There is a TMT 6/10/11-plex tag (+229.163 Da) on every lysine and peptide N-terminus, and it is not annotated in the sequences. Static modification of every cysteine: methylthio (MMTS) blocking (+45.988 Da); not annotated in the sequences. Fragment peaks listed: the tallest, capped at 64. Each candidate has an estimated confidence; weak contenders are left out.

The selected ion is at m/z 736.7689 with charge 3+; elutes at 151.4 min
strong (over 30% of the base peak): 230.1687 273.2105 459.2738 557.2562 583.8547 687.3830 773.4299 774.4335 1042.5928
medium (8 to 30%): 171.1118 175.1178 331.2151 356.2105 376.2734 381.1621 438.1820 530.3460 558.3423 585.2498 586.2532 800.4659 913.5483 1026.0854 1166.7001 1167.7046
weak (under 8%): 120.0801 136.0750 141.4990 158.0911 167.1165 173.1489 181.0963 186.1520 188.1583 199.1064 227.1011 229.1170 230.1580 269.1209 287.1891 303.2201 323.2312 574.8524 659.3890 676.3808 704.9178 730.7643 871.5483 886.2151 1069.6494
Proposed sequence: TQVELLEPPTPELKR
Est. probability: 0.99
Calculated monoisotopic mass: 2207.2931 Da
Mass error: -3.7 ppm
Matched intensity: 60%
Bonds covered: 11 of 14
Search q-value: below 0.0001
Measured neutral mass: 2207.285 Da
Peaks accounted for: 175.1178 (y1) | 323.2312 (y3^2+) | 871.5483 (y5) | 1069.6494 (y7) | 1166.7001 (y8) | 583.8547 (y8^2+) | 704.9178 (y10^2+) | 331.2151 (b1) | 459.2738 (b2) | 558.3423 (b3) | 687.3830 (b4) | 800.4659 (b5) | 913.5483 (b6) | 1042.5928 (b7) | 158.0911 (y1-17) | 574.8524 (y8-18^2+) | 303.2201 (a1) | 530.3460 (a3) | 659.3890 (a4) | 730.7643 (precursor-18^3+) | 171.1118 (PT-28 internal) | 181.0963 (PT-18 internal) | 199.1064 (PT internal) | 227.1011 (EP internal) | 229.1170 (VE internal) | 230.1687 (whole tag) | 1167.7046 (y8 M+1)

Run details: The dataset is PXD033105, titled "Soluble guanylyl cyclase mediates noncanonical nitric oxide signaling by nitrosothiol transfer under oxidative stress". Species listed for the study: Mus musculus and Rattus norvegicus. The proteins had been digested by trypsin. Acquired on Q Exactive HF.